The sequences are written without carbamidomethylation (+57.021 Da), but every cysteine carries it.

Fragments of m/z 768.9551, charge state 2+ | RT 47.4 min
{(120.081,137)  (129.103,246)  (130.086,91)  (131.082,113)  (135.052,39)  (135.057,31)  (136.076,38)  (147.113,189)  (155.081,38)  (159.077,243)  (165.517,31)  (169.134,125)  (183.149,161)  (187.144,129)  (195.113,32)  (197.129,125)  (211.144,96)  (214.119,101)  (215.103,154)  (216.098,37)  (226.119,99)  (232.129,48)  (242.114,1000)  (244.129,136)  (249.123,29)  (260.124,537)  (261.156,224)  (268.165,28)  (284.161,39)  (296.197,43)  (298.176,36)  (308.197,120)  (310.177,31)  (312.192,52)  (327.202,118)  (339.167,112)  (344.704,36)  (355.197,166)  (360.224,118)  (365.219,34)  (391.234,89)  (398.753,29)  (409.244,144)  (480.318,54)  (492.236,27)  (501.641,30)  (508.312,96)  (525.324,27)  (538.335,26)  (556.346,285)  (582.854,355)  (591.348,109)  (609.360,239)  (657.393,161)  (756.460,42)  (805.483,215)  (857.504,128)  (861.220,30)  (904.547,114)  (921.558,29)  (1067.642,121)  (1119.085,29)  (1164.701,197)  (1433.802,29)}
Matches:
#1 SATLPPITVTPVVNK, very high, 99%
Modifications: none
Calculated mass: 1535.8923 Da
Cleavages seen: 11 of 14
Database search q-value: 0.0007
Source protein: Calcium-activated chloride channel regulator 1 (Clca1, Q9D7Z6)
Organism: Mus musculus
Neutral mass: 1535.896 Da
Cleavage: one end was not made by the enzyme
Order not fixed by the main ion series: S1-A2, P6-I7, P11-V12
Peak annotations: 129.10: y1-H2O | 130.09: y1-NH3 | 131.08: a2 | 147.11: y1 | 159.08: b2 | 169.13: int. PV-CO | 183.15: int. LP-CO | 195.11: int. PP | 197.13: int. PV | 211.14: int. LP | 214.12: int. VN | 232.13: a3 | 242.11: b3-H2O | 244.13: y2-NH3 | 260.12: b3 | 261.16: y2 | 296.20: int. PVV | 298.18: int. VTP | 308.20: int. LPP | 312.19: int. TLP | 355.20: b4-H2O | 360.22: y3 | 409.24: int. TLPP | 508.31: int. PPITV | 525.32: y10-H2O(2+) | 556.35: y5 | 582.85: y11(2+) | 609.36: int. PPITVT | 657.39: y6 | 756.46: y7 | 857.50: y8 | 1067.64: y10 | 1164.70: y11

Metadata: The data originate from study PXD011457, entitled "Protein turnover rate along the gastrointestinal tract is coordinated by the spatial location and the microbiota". organism=Mus musculus. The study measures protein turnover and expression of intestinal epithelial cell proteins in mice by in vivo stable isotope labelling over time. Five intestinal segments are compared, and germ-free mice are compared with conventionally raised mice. Sample conditions: treatment: germ-free. Protein cleavage by trypsin. Acquired with HCD fragmentation.